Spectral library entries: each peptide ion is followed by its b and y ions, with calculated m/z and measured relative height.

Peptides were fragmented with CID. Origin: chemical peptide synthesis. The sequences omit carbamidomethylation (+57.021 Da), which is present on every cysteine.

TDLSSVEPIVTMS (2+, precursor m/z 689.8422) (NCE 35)
647.34,100 "y6" | 776.39,85 "y7" | 1041.55,81 "b10" | 732.34,59 "b7" | 603.30,57 "b6" | 1049.52,38 "y10"
962.49,37 "y9" | 875.45,33 "y8" | 942.48,19 "b9" | 338.14,18 "y3" | 417.20,15 "b4" | 1142.59,14 "b11"
330.17,13 "b3" | 504.23,13 "b5" | 550.29,10 "y5" | 1162.60,10 "y11" | 437.21,10 "y4" | 217.08,6 "b2"
237.09,3 "y2" | 829.39,1 "b8" | 1273.63,1 "b12" | 1277.63,1 "y12"

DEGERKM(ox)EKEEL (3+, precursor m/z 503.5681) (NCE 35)
632.81,100 "y10^2" | 689.30,16 "b11^2" | 245.08,15 "b2" | 539.78,14 "y8^2" | 624.78,7 "b10^2" | 604.30,6 "y9^2"
560.26,4 "b9^2" | 697.34,4 "y11^2" | 715.34,3 "b6" | 461.73,3 "y7^2" | 431.14,3 "b4" | 302.10,2 "b3"
647.32,2 "y5" | 518.28,2 "y4" | 794.36,2 "y6" | 587.24,1 "b5" | 397.68,1 "y6^2" | 496.21,1 "b8^2"
261.14,1 "y2" | 922.46,1 "y7" | 358.17,1 "b6^2" | 991.41,1 "b8" | 324.17,1 "y5^2" | 862.37,1 "b7"
1119.51,1 "b9" | 294.12,1 "b5^2"

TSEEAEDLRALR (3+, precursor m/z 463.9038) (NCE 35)
601.31,100 "y10^2" | 314.72,38 "y5^2" | 536.79,16 "y9^2" | 644.83,16 "y11^2" | 472.27,8 "y8^2" | 189.09,7 "b2"
762.28,4 "b7" | 436.75,4 "y7^2" | 372.23,3 "y6^2" | 447.17,2 "b4" | 318.13,1 "b3" | 628.43,1 "y5"
518.21,1 "b5" | 647.25,1 "b6" | 359.24,1 "y3" | 258.17,1 "y4^2" | 551.75,1 "b10^2" | 175.12,1 "y1"
516.24,1 "b9^2" | 288.20,1 "y2" | 608.30,1 "b11^2" | 743.45,1 "y6"

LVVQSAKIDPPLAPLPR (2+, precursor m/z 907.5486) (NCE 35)
860.54,100 "y8" | 954.56,61 "b9" | 839.53,9 "b8" | 975.56,7 "y9" | 1088.65,5 "y10" | 1216.74,4 "y11"
482.31,3 "y4" | 801.47,3 "y15^2" | 553.35,3 "y5" | 598.36,2 "b6" | 726.45,2 "b7" | 1332.79,2 "b13"
1374.81,2 "y13" | 1287.78,2 "y12" | 1261.75,1 "b12" | 751.94,1 "y14^2" | 687.91,1 "y13^2" | 763.48,1 "y7"
1542.93,1 "b15" | 527.32,1 "b5" | 644.39,1 "y12^2" | 440.29,1 "b4" | 666.43,1 "y6" | 272.17,1 "y2"
820.49,1 "b16^2" | 608.87,1 "y11^2" | 1051.61,1 "b10" | 1502.87,1 "y14" | 1601.94,1 "y15" | 771.97,1 "b15^2"
312.23,1 "b3" | 385.26,1 "y3" | 1639.98,1 "b16" | 715.42,1 "b14^2" | 526.31,1 "b10^2" | 430.77,1 "y8^2"
574.84,1 "b11^2" | 1429.84,1 "b14" | 631.38,1 "b12^2" | 1148.67,1 "b11" | 488.28,1 "y9^2" | 420.27,1 "b8^2"

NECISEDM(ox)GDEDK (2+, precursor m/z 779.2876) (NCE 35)
1041.37,100 "y9" | 825.29,35 "y7" | 517.21,26 "b4" | 1314.48,26 "y11" | 657.74,25 "y11^2" | 1154.45,25 "y10"
954.34,22 "y8" | 604.24,15 "b5" | 710.27,14 "y6" | 563.23,11 "y5" | 995.34,10 "b8" | 404.12,9 "b3"
521.19,6 "y9^2" | 722.27,6 "y12^2" | 506.21,4 "y4" | 244.09,4 "b2" | 1167.39,4 "b10" | 1411.46,4 "b12"
391.18,3 "y3" | 262.14,2 "y2" | 413.15,2 "y7^2"

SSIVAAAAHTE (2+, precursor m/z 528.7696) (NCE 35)
670.32,100 "y7" | 599.28,74 "y6" | 457.20,41 "y4" | 671.37,39 "b8" | 386.17,33 "y3" | 600.34,33 "b7"
458.26,23 "b5" | 808.43,23 "b9" | 387.22,17 "b4" | 249.11,13 "y2" | 769.38,13 "y8" | 455.24,10 "b10^2"
909.48,8 "b10" | 485.25,3 "y10^2" | 335.66,2 "y7^2" | 288.16,2 "b3" | 404.72,1 "b9^2" | 385.20,1 "y8^2"
300.14,1 "y6^2" | 175.07,1 "b2" | 148.06,1 "y1" | 882.47,1 "y9"

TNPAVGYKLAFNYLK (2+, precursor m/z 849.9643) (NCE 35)
742.42,100 "y13^2" | 1216.67,61 "y10" | 868.49,19 "y7" | 1315.74,15 "y11" | 996.59,15 "y8" | 755.41,15 "y6"
1159.65,11 "y9" | 684.37,10 "y5" | 703.34,8 "b7" | 1483.83,7 "y13" | 720.37,7 "b13^2" | 384.19,7 "b4"
1015.56,7 "b10" | 658.37,6 "y11^2" | 944.52,6 "b9" | 537.30,6 "y4" | 483.26,6 "b5" | 799.44,6 "y14^2"
423.26,4 "y3" | 1552.82,4 "b14" | 1162.63,4 "b11" | 1439.73,3 "b13" | 1276.67,3 "b12" | 776.91,3 "b14^2"
540.28,3 "b6" | 831.44,3 "b8" | 1386.78,2 "y12" | 260.20,2 "y2" | 638.84,1 "b12^2" | 313.15,1 "b3"
693.89,1 "y12^2" | 608.84,1 "y10^2" | 580.33,1 "y9^2" | 498.80,1 "y8^2" | 581.82,1 "b11^2" | 508.28,1 "b10^2"
416.22,1 "b8^2"

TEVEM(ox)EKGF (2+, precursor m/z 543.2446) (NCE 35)
855.39,100 "y7" | 231.10,55 "b2" | 756.32,45 "y6" | 428.20,24 "y7^2" | 627.28,19 "y5" | 863.38,19 "b7"
330.17,13 "b3" | 920.40,13 "b8" | 223.11,11 "y2" | 460.71,10 "b8^2" | 480.25,8 "y4" | 735.29,7 "b6"
351.20,7 "y3" | 459.21,5 "b4" | 166.09,5 "y1" | 606.24,3 "b5" | 432.19,3 "b7^2" | 492.72,2 "y8^2"
984.43,1 "y8" | 378.67,1 "y6^2" | 314.14,1 "y5^2"

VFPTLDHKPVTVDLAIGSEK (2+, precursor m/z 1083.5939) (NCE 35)
1228.68,100 "y12" | 938.51,47 "b8" | 1493.83,40 "y14" | 804.93,22 "y15^2" | 1608.86,20 "y15" | 717.41,18 "y7"
1449.77,17 "b13" | 1356.77,15 "y13" | 1032.56,13 "y10" | 810.41,12 "b7" | 747.42,11 "y14^2" | 1034.06,11 "y19^2"
1746.98,11 "b16" | 1134.63,11 "b10" | 1562.86,10 "b14" | 1131.63,10 "y11" | 1035.56,9 "b9" | 832.44,7 "y8"
533.29,7 "y5" | 1010.54,7 "b19^2" | 673.36,6 "b6" | 420.21,6 "y4" | 604.33,6 "y6" | 1334.75,5 "b12"
873.99,5 "b16^2" | 946.02,4 "b18^2" | 1633.89,4 "b15" | 931.51,4 "y9" | 558.33,3 "b5" | 861.48,3 "y16^2"
614.84,2 "y12^2" | 1920.04,2 "y18" | 1804.00,1 "b17" | 725.39,1 "b13^2" | 1235.68,1 "b11" | 817.45,1 "b15^2"
781.93,1 "b14^2" | 445.24,1 "b4" | 363.19,1 "y3" | 1721.94,1 "y16" | 344.20,1 "b3" | 1891.03,1 "b18"

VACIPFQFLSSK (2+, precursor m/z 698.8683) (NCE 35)
953.51,100 "y8" | 613.82,24 "y10^2" | 331.14,19 "b3" | 444.23,15 "b4" | 1066.59,13 "y9" | 321.18,4 "y3"
1076.56,3 "b9" | 1226.62,3 "y10" | 649.33,2 "y11^2" | 581.33,2 "y5" | 856.46,2 "y7" | 963.48,1 "b8"
434.26,1 "y4" | 816.41,1 "b7" | 1163.59,1 "b10" | 709.39,1 "y6" | 477.26,1 "y8^2" | 688.35,1 "b6"
234.14,1 "y2" | 541.28,1 "b5" | 1250.62,1 "b11" | 355.20,1 "y6^2" | 533.80,1 "y9^2"

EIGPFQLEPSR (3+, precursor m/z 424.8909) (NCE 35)
359.20,100 "y3" | 488.25,32 "y4" | 601.33,23 "y5" | 397.21,18 "b4" | 672.34,18 "b6" | 515.77,15 "y9^2"
301.17,15 "y5^2" | 365.20,11 "y6^2" | 243.13,9 "b2" | 244.63,8 "y4^2" | 544.28,8 "b5" | 785.42,8 "b7"
180.11,7 "y3^2" | 175.12,6 "y1" | 487.26,4 "y8^2" | 438.73,3 "y7^2" | 262.15,2 "y2" | 300.16,2 "b3"
914.46,1 "b8" | 572.31,1 "y10^2"